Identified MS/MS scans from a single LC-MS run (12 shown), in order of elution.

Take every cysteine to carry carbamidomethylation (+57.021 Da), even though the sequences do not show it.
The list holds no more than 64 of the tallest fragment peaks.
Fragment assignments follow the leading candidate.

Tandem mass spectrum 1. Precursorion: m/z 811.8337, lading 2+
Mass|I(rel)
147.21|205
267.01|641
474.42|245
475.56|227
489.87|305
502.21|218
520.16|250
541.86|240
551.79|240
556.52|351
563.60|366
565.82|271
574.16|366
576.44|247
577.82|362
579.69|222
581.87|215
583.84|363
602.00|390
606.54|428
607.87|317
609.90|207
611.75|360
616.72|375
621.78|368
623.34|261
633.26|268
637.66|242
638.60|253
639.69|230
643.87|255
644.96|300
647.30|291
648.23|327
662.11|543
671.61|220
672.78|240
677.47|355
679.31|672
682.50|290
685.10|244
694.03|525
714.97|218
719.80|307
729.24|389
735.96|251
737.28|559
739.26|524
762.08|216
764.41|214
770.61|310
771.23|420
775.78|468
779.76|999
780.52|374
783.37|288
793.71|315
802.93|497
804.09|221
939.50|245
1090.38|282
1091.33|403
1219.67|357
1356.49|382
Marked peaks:
* 147.21 = y1
* 267.01 = b2
* 502.21 = y9++
* 783.37 = y7 or b6
* 802.93 = prec-H2O++
* 1090.38 = y10
* 1219.67 = y11
* 1356.49 = y12
Candidate sequences:
* EHHESYGM[Oxidation]EAAM[Oxidation]AK, probability 90%
Error: +1.7 ppm | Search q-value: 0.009 | Protein's organism: Filifactor alocis

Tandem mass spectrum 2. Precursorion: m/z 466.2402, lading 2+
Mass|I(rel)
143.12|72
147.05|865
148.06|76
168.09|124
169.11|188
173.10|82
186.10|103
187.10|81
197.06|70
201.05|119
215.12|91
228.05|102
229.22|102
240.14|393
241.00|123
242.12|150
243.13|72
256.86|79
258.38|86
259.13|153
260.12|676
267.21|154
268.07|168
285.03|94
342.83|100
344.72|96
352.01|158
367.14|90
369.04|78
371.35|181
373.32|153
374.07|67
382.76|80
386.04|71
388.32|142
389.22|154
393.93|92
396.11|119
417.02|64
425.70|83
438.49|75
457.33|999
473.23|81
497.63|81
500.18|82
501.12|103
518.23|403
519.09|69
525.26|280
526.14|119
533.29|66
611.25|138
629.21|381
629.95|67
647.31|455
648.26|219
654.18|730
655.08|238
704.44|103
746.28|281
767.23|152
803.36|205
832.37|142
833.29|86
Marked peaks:
* 147.05 = y1
* 168.09 = b2-H2O
* 169.11 = b2-NH3
* 186.10 = b2
* 242.12 = y2-H2O
* 260.12 = y2
* 268.07 = b3-NH3
* 285.03 = b3
* 389.22 = y3
* 396.11 = b4-H2O
* 457.33 = prec-H2O++
* 500.18 = y4-H2O
* 518.23 = y4
* 519.09 = y4 iso1
* 525.26 = b5-H2O
* 647.31 = y5
* 648.26 = y5 iso1
* 654.18 = b6-H2O
* 655.08 = b6-H2O iso1
* 746.28 = y6
* 767.23 = b7-H2O
* 803.36 = y7
Candidate sequences:
* QGVEEEIK, probability 99%
Error: +0.0 ppm | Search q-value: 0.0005 | Protein's organism: Filifactor alocis

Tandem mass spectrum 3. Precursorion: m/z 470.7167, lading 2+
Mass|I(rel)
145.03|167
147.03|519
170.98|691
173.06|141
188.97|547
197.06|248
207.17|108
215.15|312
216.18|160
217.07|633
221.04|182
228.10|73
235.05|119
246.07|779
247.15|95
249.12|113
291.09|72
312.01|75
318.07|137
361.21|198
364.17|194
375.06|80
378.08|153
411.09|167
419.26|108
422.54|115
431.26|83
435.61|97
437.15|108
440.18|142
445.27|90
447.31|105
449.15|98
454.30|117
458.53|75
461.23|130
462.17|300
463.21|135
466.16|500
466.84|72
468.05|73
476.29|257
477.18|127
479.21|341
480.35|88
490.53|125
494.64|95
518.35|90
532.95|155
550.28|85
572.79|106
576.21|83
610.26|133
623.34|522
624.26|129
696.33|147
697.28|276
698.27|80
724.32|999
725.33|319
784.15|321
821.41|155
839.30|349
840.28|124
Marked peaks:
* 147.03 = y1
* 188.97 = a2
* 217.07 = b2
* 228.10 = y2-H2O
* 246.07 = y2
* 312.01 = y5++
* 318.07 = b3
* 361.21 = y3
* 476.29 = y4
* 623.34 = y5
* 624.26 = y5 iso1
* 724.32 = y6
* 725.33 = y6 iso1
* 839.30 = y7
* 840.28 = y7 iso1
Candidate sequences:
* TDTFDDVK, probability 99%
Error: +0.3 ppm | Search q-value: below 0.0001 | Protein's organism: Filifactor alocis

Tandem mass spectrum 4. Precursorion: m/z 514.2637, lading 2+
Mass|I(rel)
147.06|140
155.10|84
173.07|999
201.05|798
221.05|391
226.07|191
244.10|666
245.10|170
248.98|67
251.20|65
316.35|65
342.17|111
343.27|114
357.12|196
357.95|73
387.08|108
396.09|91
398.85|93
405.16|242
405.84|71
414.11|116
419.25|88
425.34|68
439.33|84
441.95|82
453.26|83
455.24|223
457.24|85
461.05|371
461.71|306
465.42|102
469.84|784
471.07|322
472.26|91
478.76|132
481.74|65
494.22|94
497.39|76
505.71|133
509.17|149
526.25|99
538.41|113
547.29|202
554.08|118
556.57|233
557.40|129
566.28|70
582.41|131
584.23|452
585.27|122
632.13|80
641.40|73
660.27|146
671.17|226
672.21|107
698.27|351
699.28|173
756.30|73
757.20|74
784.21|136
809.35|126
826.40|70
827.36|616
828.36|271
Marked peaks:
* 147.06 = y1
* 173.07 = a2
* 201.05 = b2
* 226.07 = y2-H2O
* 244.10 = y2
* 357.12 = y3
* 387.08 = b4
* 414.11 = y7++
* 478.76 = y8++
* 494.22 = y4
* 641.40 = y5
* 671.17 = b6
* 672.21 = b6 iso1
* 698.27 = y6
* 699.28 = y6 iso1
* 756.30 = a7
* 784.21 = b7
* 809.35 = y7-H2O
* 827.36 = y7
* 828.36 = y7 iso1
Candidate sequences:
* AEEGFHLPK, probability 99%
Error: -0.6 ppm | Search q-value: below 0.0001 | Protein's organism: Filifactor alocis

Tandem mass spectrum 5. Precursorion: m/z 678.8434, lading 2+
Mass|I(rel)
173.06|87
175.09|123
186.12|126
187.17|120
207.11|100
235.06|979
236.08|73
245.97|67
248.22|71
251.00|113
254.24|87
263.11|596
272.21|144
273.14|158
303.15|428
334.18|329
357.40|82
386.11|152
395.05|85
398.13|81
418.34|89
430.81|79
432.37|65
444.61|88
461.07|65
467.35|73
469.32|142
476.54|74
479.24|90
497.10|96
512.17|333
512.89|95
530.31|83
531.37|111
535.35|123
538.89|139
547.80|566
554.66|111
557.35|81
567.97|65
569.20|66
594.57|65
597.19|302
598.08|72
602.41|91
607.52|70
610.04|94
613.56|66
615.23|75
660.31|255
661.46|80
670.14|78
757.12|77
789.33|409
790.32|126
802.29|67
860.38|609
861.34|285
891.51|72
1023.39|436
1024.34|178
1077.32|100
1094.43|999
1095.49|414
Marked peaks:
* 175.09 = y1
* 235.06 = a2
* 263.11 = b2
* 303.15 = y2
* 334.18 = b3
* 418.34 = y3
* 430.81 = y7++
* 479.24 = b4-H2O
* 497.10 = b4
* 512.17 = y8++
* 531.37 = y4
* 538.89 = y9-H2O++
* 547.80 = y9++
* 597.19 = y10++
* 660.31 = y5
* 661.46 = y5 iso1
* 789.33 = y6
* 790.32 = y6 iso1
* 860.38 = y7
* 861.34 = y7 iso1
* 1023.39 = y8
* 1024.34 = y8 iso1
* 1094.43 = y9
* 1095.49 = y9 iso1
Candidate sequences:
* YVAYAEEIDKR, probability 99%
Error: +0.1 ppm | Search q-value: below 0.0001 | Protein's organism: Filifactor alocis

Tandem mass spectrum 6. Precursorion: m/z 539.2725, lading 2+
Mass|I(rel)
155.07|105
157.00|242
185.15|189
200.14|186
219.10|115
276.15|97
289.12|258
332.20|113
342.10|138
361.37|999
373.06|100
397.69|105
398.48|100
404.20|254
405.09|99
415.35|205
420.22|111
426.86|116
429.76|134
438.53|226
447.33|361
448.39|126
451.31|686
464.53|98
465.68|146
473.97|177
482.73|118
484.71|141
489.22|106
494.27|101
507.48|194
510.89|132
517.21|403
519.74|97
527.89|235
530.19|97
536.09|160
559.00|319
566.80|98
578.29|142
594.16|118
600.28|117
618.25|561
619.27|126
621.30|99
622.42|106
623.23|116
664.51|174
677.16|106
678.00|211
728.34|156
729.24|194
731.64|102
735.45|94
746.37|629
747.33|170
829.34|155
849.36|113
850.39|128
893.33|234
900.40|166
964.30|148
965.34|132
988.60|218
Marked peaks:
* 157.00 = a2 or y1-H2O
* 185.15 = b2
* 289.12 = y3
* 332.20 = b3
* 404.20 = y4
* 405.09 = y4 iso1
* 447.33 = y8++
* 482.73 = y9++
* 517.21 = y5
* 530.19 = prec-H2O++
* 600.28 = y6-H2O
* 618.25 = y6
* 619.27 = y6 iso1
* 728.34 = y7-H2O
* 746.37 = y7
* 747.33 = y7 iso1
* 829.34 = b8-NH3
* 893.33 = y8
* 964.30 = y9
Candidate sequences:
* IAM[Oxidation]QTLDGGR, probability 99%
Error: +1.9 ppm | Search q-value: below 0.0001 | Protein's organism: Filifactor alocis

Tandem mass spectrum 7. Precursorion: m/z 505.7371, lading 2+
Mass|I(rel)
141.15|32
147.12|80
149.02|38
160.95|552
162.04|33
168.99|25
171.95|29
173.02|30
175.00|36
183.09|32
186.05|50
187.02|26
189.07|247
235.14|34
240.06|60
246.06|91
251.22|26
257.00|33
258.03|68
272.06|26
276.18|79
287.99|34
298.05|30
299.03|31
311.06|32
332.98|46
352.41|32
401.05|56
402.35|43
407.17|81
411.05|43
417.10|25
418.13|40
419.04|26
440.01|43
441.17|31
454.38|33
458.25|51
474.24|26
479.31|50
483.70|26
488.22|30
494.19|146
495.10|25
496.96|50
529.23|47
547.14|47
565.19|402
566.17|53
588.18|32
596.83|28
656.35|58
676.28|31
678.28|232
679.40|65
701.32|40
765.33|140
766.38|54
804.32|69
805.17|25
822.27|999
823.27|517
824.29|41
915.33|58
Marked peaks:
* 147.12 = y1
* 160.95 = a2
* 189.07 = b2
* 246.06 = b3
* 276.18 = y2
* 407.17 = y3
* 494.19 = y4
* 495.10 = y4 iso1
* 547.14 = y5-H2O
* 565.19 = y5
* 566.17 = y5 iso1
* 678.28 = y6
* 679.40 = y6 iso1
* 765.33 = y7
* 766.38 = y7 iso1
* 804.32 = y8-H2O
* 805.17 = y8-H2O iso1
* 822.27 = y8
* 823.27 = y8 iso1
Candidate sequences:
* GMGSLASMEK, probability 99%
Error: +2.4 ppm | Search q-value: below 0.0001 | Protein's organism: Filifactor alocis

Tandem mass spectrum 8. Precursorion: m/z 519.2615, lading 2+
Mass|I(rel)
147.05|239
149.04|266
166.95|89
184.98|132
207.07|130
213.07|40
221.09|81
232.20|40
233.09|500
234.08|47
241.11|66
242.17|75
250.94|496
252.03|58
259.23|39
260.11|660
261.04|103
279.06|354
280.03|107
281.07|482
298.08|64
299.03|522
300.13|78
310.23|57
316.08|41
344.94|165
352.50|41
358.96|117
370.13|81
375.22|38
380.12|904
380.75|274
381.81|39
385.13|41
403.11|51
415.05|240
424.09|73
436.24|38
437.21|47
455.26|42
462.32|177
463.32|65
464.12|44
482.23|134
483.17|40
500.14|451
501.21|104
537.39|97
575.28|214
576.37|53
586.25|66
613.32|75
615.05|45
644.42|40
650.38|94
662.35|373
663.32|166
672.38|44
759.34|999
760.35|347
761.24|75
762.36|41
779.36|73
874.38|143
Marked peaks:
* 147.05 = y1
* 242.17 = y2-H2O
* 250.94 = a2
* 260.11 = y2
* 279.06 = b2
* 375.22 = y3
* 380.12 = y7++
* 462.32 = y4
* 463.32 = y4 iso1
* 575.28 = y5
* 576.37 = y5 iso1
* 662.35 = y6
* 759.34 = y7
* 760.35 = y7 iso1
* 874.38 = y8
Candidate sequences:
* YDPSISDIK, probability 99%
Error: +0.7 ppm | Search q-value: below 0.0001 | Protein's organism: Filifactor alocis

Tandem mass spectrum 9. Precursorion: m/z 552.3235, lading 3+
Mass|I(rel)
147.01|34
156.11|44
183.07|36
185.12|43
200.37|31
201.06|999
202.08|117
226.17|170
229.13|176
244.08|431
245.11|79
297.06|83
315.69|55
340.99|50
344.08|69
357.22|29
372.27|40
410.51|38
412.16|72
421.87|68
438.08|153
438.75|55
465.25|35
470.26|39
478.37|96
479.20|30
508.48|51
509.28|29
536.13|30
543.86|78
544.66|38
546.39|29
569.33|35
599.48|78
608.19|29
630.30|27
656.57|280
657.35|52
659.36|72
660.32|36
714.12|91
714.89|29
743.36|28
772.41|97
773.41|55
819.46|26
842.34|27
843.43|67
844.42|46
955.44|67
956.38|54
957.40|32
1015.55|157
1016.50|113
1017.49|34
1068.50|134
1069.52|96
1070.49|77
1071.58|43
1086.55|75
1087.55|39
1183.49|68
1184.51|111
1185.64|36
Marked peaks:
* 147.01 = y1
* 201.06 = a2
* 226.17 = y2-H2O
* 229.13 = b2
* 244.08 = y2
* 344.08 = b3
* 357.22 = y3
* 438.08 = y12+++
* 470.26 = y4
* 478.37 = b9-H2O++
* 656.57 = y12++
* 714.12 = y13++
* 819.46 = y7
* 955.44 = b9-H2O
* 1015.55 = y9
* 1016.50 = y9 iso1
* 1068.50 = b10-H2O
* 1069.52 = b10-H2O iso1
Candidate sequences:
* DIDPQAPVHIVLIPK, probability 99%
Error: +2.0 ppm | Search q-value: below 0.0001 | Protein's organism: Filifactor alocis

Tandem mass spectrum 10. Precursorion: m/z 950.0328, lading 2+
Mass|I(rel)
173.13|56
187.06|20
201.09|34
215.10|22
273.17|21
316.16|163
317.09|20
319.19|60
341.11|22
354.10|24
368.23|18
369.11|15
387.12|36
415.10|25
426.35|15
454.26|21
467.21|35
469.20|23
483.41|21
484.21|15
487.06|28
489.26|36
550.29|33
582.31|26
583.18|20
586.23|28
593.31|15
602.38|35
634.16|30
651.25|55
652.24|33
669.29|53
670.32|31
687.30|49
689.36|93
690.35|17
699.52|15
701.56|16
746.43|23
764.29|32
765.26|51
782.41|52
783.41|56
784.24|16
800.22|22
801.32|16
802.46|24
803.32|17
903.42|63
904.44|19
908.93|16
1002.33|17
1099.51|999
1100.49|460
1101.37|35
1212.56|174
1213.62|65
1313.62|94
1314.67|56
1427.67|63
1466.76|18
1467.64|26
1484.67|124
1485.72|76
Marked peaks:
* 173.13 = a2
* 201.09 = b2
* 215.10 = y2-NH3
* 316.16 = b3
* 319.19 = y3
* 387.12 = a4
* 454.26 = b5-H2O
* 489.26 = y5
* 550.29 = y11++
* 586.23 = b6
* 602.38 = y6
* 669.29 = b7-H2O
* 687.30 = b7
* 689.36 = y7
* 690.35 = y7 iso1
* 782.41 = b8-H2O
* 783.41 = b8-NH3
* 784.24 = b8-NH3 iso1
* 800.22 = b8
* 802.46 = y8
* 903.42 = y9
* 904.44 = y9 iso1
* 1099.51 = y11
* 1100.49 = y11 iso1
* 1212.56 = y12
* 1213.62 = y12 iso1
* 1313.62 = y13
* 1314.67 = y13 iso1
* 1427.67 = y14
* 1467.64 = b15
* 1484.67 = y15
* 1485.72 = y15 iso1
Candidate sequences:
* SIDVGNTLPVTLSLGISGR, probability 99%
Error: +2.0 ppm | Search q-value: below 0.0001 | Protein's organism: Filifactor alocis

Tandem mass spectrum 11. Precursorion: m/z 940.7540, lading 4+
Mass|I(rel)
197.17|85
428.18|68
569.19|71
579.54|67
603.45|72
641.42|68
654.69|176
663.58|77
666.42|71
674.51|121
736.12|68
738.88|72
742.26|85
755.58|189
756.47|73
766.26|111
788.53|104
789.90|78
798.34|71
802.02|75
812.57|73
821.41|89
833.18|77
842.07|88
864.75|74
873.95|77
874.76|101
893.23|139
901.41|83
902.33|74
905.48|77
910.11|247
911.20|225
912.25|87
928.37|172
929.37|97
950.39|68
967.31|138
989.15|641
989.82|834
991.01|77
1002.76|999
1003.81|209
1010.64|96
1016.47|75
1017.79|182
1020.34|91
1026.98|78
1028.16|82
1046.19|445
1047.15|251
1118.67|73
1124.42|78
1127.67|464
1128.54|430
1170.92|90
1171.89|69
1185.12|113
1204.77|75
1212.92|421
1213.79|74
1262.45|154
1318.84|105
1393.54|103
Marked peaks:
* 428.18 = b4
* 789.90 = y23+++
* 798.34 = b8-NH3
* 842.07 = y25+++
* 905.48 = b18-H2O++
* 910.11 = y18++
* 928.37 = b9
* 929.37 = b9 iso1
* 967.31 = y19++
* 1017.79 = y20++
* 1020.34 = b20++
* 1046.19 = y21++
* 1118.67 = y22-H2O++
* 1124.42 = b11
* 1127.67 = y22++
* 1212.92 = y24++
* 1262.45 = y25++
* 1318.84 = y26++
* 1393.54 = b14
Candidate sequences:
* NAELAQMGIPVIVGIYGTNPAGGGYHSISPTILIAHK, probability 90%
Error: +1.4 ppm | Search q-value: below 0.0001 | Protein's organism: Filifactor alocis

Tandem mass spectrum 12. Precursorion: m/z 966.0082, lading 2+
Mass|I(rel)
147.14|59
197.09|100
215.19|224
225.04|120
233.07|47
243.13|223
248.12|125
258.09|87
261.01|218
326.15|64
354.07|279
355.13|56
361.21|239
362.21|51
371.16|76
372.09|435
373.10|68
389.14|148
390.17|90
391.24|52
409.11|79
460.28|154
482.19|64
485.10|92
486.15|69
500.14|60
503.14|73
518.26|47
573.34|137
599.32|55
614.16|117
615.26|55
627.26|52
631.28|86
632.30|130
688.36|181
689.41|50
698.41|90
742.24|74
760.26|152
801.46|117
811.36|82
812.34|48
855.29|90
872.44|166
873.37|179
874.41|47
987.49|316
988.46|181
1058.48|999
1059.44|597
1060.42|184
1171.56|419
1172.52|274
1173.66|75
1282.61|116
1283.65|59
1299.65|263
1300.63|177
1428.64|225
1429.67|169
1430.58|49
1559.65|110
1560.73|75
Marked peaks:
* 147.14 = y1
* 215.19 = a2
* 225.04 = b2-H2O
* 243.13 = b2
* 248.12 = y2
* 354.07 = b3-H2O
* 361.21 = y3
* 362.21 = y3 iso1
* 372.09 = b3
* 373.10 = b3 iso1
* 460.28 = y4
* 485.10 = b4-H2O
* 503.14 = b4
* 573.34 = y5
* 614.16 = b5-H2O
* 615.26 = b5-H2O iso1
* 632.30 = b5
* 688.36 = y6
* 689.41 = y6 iso1
* 742.24 = b6-H2O
* 760.26 = b6
* 801.46 = y7
* 855.29 = b7-H2O
* 872.44 = y8
* 873.37 = b7
* 874.41 = b7 iso1
* 987.49 = y9
* 988.46 = y9 iso1
* 1058.48 = y10
* 1171.56 = y11
* 1172.52 = y11 iso1
* 1282.61 = y12-NH3
* 1283.65 = y12-NH3 iso1
* 1299.65 = y12
* 1300.63 = y12 iso1
* 1428.64 = y13
* 1429.67 = y13 iso1
* 1559.65 = y14
* 1560.73 = y14 iso1
Candidate sequences:
* ELEMEQIADAIDLVLTK, probability 99%
Error: +2.6 ppm | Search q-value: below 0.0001 | Protein's organism: Filifactor alocis

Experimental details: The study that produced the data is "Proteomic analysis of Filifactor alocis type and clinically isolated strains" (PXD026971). Sample species: Filifactor alocis. The study compares the whole proteomes of a Filifactor alocis reference strain and nine clinical oral isolates by label-free quantification, in triplicate cultures per strain. Strains carrying the RTX toxin gene ftxA are compared with strains lacking it. Recorded for this sample: material: cells; medium: fastidious anaerobe agar; time: 3 days; extract: tryptic digest (PreOmics iST). Protease used: trypsin. Recorded with HCD fragmentation (instrument: Orbitrap Fusion). Fragments were measured at unit resolution, so match them within 0.5 m/z.